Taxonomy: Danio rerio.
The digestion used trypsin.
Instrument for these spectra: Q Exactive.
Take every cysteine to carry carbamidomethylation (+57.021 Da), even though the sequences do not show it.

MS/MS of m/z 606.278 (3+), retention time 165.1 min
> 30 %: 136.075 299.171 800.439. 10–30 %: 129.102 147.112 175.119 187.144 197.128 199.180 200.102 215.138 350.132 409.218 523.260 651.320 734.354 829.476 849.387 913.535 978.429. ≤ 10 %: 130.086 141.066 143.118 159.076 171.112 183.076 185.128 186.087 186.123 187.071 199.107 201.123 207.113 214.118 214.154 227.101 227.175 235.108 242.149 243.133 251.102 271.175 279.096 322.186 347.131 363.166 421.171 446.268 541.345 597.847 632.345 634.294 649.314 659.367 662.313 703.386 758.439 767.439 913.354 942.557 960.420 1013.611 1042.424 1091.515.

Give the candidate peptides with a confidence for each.
ADYAQLLEDM[Oxidation]QNSFR
Probability correct: 99%
Alternatives: nothing close

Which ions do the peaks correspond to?
imm. Y = 136.075, y1 = 175.119, y4 = 523.260, y5 = 651.320, y3 = 409.218, b3 = 350.132, y8-CH4SO = 978.429, y7-CH4SO = 849.387, y6-CH4SO = 734.354, internal YAQ = 363.166, a2 = 159.076, b2 = 187.071, y8 = 1042.424, y9-CH4SO = 1091.515, b4 = 421.171, y2 = 322.186, y5-NH3 = 634.294, b6 = 662.313
Probable second peptide in the scan: LGQLPAWLGTR/2 at m/z 606.35, with b2 = 171.112, b3 = 299.171, y4 = 446.268, y6 = 703.386, y7 = 800.439